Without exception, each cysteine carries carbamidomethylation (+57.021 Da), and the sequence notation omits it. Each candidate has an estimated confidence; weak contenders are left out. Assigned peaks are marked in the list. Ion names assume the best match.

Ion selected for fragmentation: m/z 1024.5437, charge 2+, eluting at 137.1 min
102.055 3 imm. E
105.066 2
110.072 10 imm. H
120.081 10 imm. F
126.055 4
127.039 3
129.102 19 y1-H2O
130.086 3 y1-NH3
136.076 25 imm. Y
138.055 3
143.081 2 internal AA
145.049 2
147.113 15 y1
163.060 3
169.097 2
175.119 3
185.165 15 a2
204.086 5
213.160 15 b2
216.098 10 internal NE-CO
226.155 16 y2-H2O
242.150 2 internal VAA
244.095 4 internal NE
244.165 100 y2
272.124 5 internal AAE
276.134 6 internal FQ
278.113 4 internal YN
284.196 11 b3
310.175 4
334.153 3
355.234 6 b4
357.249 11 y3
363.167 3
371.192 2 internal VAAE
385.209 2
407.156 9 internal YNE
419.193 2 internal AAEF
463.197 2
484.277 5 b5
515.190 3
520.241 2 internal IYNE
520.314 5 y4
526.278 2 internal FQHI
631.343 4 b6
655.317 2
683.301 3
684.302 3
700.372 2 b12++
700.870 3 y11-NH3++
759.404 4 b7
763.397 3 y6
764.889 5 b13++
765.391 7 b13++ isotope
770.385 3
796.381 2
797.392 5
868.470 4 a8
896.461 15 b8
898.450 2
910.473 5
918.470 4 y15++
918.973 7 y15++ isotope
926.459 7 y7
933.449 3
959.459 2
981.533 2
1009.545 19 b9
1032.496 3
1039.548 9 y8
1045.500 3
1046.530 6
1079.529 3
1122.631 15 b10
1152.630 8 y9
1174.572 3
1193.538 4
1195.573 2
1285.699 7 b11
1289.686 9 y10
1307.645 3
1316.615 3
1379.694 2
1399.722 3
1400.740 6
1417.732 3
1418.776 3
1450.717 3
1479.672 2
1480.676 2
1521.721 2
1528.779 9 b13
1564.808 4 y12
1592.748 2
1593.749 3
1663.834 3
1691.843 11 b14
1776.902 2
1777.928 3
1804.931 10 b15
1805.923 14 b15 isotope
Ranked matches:
#1 IVAAEFQHIIYNEYLPK [very high]
Calculated monoisotopic mass: 2047.0779 Da; Error: -2.4 ppm; Matched intensity: 77%; Cleavages seen: 15 of 16; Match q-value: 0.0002; Neutral mass: 2047.073 Da; Residues the ladder does not order: I1-V2

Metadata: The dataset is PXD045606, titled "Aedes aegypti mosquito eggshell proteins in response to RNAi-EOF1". Sample organism: Aedes aegypti aegypti. The sample: material: eggshell from mature ovarian follicles; extract: 6 M guanidine hydrochloride extraction, gel band; time: 4 days after blood meal. Proteins were proteolysed with trypsin. For these measurements the instrument was Q Exactive Plus.